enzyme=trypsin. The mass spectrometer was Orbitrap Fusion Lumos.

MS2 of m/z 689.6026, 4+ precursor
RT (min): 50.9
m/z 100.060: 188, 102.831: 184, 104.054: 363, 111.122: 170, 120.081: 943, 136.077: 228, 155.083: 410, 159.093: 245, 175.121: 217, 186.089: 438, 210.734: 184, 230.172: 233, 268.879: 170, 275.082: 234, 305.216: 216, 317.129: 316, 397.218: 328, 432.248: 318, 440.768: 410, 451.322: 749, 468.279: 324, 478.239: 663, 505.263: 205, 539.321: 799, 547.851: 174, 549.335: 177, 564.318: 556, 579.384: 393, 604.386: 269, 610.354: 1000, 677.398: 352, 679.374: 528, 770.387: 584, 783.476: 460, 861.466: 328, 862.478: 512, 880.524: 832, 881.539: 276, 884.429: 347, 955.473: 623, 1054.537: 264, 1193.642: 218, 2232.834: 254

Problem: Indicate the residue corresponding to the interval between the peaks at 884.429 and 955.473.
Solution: The step is 71.044; alanine (A) has residue mass 71.037 and matches it.

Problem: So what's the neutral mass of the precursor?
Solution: 2754.381 Da; that is (m/z − 1.00728) times 4.

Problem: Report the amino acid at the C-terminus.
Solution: K (lysine).

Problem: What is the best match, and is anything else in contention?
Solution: [+304.2071]-YAAC[+57.0215]NAVGQMATDFAPGFQK[+304.2071] (99%)

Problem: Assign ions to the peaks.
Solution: 104.054 -> imm. M; 120.081 -> imm. F; 136.077 -> imm. Y; 155.083 -> int(PG); 186.089 -> int(NA); 275.082 -> int(C[+57.0215]N); 305.216 -> tag ion; 317.129 -> int(GQM); 432.248 -> y5-NH3^2+; 440.768 -> y5^2+; 451.322 -> y1; 468.279 -> b1; 539.321 -> b2; 579.384 -> y2; 610.354 -> b3; 770.387 -> b4; 783.476 -> y4; 880.524 -> y5; 884.429 -> b5; 955.473 -> b6; 1054.537 -> b7

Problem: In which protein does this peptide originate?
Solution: Importin-5 (Ipo5, Q8BKC5), residues 417 to 436.

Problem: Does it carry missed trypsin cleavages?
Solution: No, none.

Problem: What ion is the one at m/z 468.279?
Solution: m/z 468.279 = b1; the first residue (Y), charge 1+.

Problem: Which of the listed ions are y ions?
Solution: y1, y2, y4 and y5.